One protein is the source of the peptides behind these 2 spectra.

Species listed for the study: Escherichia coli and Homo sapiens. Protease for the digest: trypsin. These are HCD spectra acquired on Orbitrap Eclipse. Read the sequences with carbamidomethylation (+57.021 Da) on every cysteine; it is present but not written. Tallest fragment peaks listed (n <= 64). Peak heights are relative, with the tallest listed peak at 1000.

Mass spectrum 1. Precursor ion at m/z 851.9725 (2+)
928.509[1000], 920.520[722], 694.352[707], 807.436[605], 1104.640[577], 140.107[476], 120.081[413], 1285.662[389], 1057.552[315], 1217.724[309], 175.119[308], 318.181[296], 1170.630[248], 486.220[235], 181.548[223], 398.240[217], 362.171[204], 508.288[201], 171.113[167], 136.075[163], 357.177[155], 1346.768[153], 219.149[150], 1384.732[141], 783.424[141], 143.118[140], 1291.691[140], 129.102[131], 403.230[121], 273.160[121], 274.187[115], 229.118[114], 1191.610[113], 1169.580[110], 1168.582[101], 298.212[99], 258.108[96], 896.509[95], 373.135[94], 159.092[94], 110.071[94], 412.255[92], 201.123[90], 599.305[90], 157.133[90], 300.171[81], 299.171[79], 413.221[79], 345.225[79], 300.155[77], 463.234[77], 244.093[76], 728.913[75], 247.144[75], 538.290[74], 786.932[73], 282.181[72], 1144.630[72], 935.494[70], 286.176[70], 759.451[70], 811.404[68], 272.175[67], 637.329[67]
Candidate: LDQELK[Propionyl]LIGEYGLR
How sure: 90%
Fragment annotation: 136.075 [immonium Y], 143.118 [internal IG-CO], 171.113 [internal IG], 175.119 [y1], 201.123 [a2], 229.118 [b2], 244.093 [internal DQ], 258.108 [internal QE], 298.212 [internal LK[Propionyl]], 300.155 [internal IGE], 345.225 [y3], 357.177 [b3], 373.135 [internal DQE], 486.220 [b4], 508.288 [y4], 599.305 [b5], 637.329 [y5], 694.352 [y6], 728.913 [y12-H2O++], 783.424 [b6], 807.436 [y7], 896.509 [b7], 920.520 [y8], 1104.640 [y9], 1217.724 [y10], 1346.768 [y11]

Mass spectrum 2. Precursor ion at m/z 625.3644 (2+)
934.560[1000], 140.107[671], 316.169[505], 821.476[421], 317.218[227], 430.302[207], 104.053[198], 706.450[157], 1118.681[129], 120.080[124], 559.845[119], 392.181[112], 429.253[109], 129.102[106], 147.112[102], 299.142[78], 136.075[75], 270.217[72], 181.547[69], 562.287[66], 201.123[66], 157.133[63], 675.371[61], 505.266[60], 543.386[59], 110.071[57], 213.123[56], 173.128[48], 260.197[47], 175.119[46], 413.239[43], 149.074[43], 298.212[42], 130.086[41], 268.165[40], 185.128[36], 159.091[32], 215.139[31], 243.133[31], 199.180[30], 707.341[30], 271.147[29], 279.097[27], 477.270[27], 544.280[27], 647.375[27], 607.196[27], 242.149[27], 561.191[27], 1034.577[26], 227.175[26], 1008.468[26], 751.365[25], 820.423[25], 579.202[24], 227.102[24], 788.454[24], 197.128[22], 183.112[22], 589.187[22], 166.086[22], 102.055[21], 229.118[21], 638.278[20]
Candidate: MK[Propionyl]LDYILGLK
How sure: 90%
Fragment annotation: 104.053 [immonium M], 129.102 [y1-H2O], 130.086 [y1-NH3], 136.075 [immonium Y], 147.112 [y1], 199.180 [internal IL-CO], 201.123 [internal LD-CO], 227.175 [internal IL], 229.118 [internal LD], 260.197 [y2], 270.217 [internal K[Propionyl]L-CO], 279.097 [internal DY], 298.212 [internal K[Propionyl]L], 299.142 [b2-NH3], 316.169 [b2], 317.218 [y3], 392.181 [internal LDY], 413.239 [internal K[Propionyl]LD], 429.253 [b3], 430.302 [y4], 505.266 [internal LDYI], 543.386 [y5], 544.280 [b4], 559.845 [y9++], 706.450 [y6], 707.341 [b5], 820.423 [b6], 821.476 [y7], 934.560 [y8], 1118.681 [y9]

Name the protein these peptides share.
Small ribosomal subunit protein uS4 (RPS9, P46781, Homo sapiens).

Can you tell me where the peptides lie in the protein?
LDQELKLIGEYGLR (25-38), MKLDYILGLK (92-101).

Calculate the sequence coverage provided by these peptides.
24 of 194 residues (12%).